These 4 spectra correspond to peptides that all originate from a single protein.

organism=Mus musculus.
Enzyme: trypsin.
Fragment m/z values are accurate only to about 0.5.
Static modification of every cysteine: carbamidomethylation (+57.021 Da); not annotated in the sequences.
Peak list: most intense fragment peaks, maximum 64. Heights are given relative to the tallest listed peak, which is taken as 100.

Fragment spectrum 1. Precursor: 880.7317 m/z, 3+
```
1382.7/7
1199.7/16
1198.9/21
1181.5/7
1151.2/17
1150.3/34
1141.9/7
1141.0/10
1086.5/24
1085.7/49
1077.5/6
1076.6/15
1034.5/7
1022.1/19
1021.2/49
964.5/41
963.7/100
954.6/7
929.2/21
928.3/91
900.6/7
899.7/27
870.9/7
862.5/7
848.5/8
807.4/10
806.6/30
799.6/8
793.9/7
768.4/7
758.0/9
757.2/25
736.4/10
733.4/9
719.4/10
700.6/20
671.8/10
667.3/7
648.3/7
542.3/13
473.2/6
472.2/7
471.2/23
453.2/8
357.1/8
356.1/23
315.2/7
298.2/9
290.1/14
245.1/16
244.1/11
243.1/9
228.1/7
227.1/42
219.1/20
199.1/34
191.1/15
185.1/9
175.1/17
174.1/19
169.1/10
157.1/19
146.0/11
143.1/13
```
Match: (+42.01)-MAPEEDAGGEVLGGSFWEAGNYRR
ID confidence: almost certain
Alternative assignments: none close
Fragment matches: 963.7 is y18(2+), 928.3 is y17(2+), 1021.2 is y19(2+), 1085.7 is y20(2+), 227.1 is b2-H2O, 1150.3 is y21(2+), 806.6 is y14(2+), 899.7 is y16(2+), 757.2 is y13(2+), 471.2 is b4, 1198.9 is y22(2+), 700.6 is y12(2+), 157.1 is y1-H2O, 174.1 is b1, 175.1 is y1, 245.1 is b2, 1076.6 is y20-H2O(2+), 146.0 is a1, 719.4 is y6-NH3, 1141.0 is y21-H2O(2+), 736.4 is y6, 671.8 is y11(2+), 848.5 is y7-NH3, 799.6 is y22(3+), 453.2 is b4-H2O, 1382.7 is y12-NH3, 1181.5 is y9-NH3, 648.3 is y5-NH3, 472.2 is b4+i, 1034.5 is y8-NH3, 870.9 is y15(2+), 954.6 is y18-H2O(2+)

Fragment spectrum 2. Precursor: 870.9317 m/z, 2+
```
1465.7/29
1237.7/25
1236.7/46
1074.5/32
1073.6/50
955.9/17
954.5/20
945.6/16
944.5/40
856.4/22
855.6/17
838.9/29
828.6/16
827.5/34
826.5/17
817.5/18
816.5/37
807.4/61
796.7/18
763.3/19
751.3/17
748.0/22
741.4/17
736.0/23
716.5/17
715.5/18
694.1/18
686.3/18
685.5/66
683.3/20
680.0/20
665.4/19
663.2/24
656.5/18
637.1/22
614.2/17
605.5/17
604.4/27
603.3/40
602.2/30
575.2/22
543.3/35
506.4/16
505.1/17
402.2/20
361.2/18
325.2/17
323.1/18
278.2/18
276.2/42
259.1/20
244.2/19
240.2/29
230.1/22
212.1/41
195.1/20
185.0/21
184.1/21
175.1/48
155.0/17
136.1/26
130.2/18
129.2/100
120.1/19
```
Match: M(+15.99)KTQYEQTLAELNR
ID confidence: almost certain
Alternative assignments: none close
Fragment matches: 1073.6 is y9, 175.1 is y1, 1236.7 is y10, 276.2 is b2, 944.5 is y8, 816.5 is y7, 1074.5 is y9+i, 602.2 is y5, 1465.7 is y12, 136.1 is Imm-Y, 1237.7 is y10+i, 402.2 is y3, 259.1 is b2-NH3, 120.1 is a1, 817.5 is y7+i, 715.5 is y6, 505.1 is b4, 945.6 is y8+i

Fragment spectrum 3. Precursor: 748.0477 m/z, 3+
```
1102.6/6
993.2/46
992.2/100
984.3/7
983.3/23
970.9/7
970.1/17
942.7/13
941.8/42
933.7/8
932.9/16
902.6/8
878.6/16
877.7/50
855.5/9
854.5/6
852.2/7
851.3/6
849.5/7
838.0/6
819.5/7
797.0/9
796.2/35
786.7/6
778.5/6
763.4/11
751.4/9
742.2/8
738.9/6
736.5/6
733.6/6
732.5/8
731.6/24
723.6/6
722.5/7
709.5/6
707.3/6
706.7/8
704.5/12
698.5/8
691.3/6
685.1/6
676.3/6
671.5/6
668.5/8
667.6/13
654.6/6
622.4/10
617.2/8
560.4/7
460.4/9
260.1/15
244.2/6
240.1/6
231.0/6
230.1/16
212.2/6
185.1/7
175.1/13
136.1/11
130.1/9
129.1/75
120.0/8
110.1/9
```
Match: MKTQYEQTLAELNRYTPR
ID confidence: almost certain
Alternative assignments: none close
Fragment matches: 992.2 is y16(2+), 877.7 is y14(2+), 941.8 is y15(2+), 796.2 is y13(2+), 731.6 is y12(2+), 260.1 is b2, 175.1 is y1, 667.6 is y11(2+), 704.5 is y17(3+), 136.1 is Imm-Y, 763.4 is b6-H2O, 460.4 is y7(2+), 617.2 is y10(2+), 902.6 is y7-NH3, 742.2 is prec-H2O(3+), 560.4 is y9(2+), 1102.6 is y9-NH3

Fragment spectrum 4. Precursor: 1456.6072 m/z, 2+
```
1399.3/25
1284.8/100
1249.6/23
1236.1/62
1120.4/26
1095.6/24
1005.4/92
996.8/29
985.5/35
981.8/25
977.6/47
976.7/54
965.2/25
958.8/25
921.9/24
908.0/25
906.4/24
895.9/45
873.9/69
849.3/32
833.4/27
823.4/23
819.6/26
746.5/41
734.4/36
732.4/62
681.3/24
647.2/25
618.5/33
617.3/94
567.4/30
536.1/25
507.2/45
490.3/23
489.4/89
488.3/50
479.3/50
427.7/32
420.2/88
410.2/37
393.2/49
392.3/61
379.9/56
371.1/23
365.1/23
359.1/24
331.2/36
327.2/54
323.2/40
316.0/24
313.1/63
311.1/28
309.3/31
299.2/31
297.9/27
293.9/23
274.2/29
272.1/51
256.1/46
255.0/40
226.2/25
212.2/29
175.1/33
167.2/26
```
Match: DGTAPPPQSPSSPGSGQDEDWSDEESPR
ID confidence: almost certain
Alternative assignments: none close
Fragment matches: 1284.8 is y24(2+), 617.3 is y5, 1005.4 is y8, 1236.1 is y23(2+), 732.4 is y6, 327.2 is b4-H2O, 272.1 is y2, 488.3 is y4, 256.1 is b3-H2O, 895.9 is y16(2+), 618.5 is y5+i, 175.1 is y1, 274.2 is b3, 833.4 is b9-H2O, 1120.4 is y9, 1399.3 is y27(2+), 359.1 is y3, 1249.6 is y10, 823.4 is a9

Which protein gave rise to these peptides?
Protein kinase C and casein kinase II substrate protein 3 (Pacsin3, Q99JB8).

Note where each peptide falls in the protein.
MAPEEDAGGEVLGGSFWEAGNYRR (1-24), MKTQYEQTLAELNR (202-215), MKTQYEQTLAELNRYTPR (202-219), DGTAPPPQSPSSPGSGQDEDWSDEESPR (333-360).

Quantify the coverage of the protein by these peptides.
70 of its 424 residues (17%).